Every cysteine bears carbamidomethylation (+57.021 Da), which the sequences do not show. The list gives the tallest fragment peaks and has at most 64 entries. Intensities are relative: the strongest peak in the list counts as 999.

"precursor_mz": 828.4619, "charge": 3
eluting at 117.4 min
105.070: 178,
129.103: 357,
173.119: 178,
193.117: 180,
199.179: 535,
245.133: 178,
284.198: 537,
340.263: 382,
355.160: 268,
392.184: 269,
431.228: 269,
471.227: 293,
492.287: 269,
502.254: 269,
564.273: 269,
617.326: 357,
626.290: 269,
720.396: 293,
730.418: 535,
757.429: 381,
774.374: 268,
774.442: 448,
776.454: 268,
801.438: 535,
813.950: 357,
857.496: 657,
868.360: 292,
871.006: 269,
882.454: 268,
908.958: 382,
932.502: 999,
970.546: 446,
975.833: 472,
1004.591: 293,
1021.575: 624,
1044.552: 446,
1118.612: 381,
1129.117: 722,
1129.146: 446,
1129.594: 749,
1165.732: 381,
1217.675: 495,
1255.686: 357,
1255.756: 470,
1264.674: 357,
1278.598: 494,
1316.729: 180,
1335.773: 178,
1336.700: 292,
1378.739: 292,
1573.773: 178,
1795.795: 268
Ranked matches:
  ILGLM[Oxidation]AELNEKPLIMALSNPTAK [90%]
Monoisotopic mass: 2482.3539 Da | Error: +4.0 ppm | Share of listed intensity explained: 34% | Source protein: Malic enzyme (D915_004108, A0A4E0RCT2) | Protein positions: 412-434 | Measured neutral mass: 2482.364 Da | Stretches of unproven order: L4-M5, A6-L8, N9-K11, P12-I14, S18-K23
Labelled peaks:
y6	617.326
y7	730.418
y8	801.438
y9	932.502
y12	1255.686
y15(2+)	813.950
y18(2+)	970.546
y21(2+)	1129.117
b3	284.198
b8	857.496
b14(2+)	776.454
y1-H2O	129.103
a2	199.179

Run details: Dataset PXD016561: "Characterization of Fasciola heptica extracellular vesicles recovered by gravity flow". The biological source of the sample is Fasciola hepatica. Sample conditions: material: extracellular vesicles from excretory-secretory products; time: adult stage, 5 h culture; extract: gravity flow dialysis isolation. The proteins underwent trypsin digestion.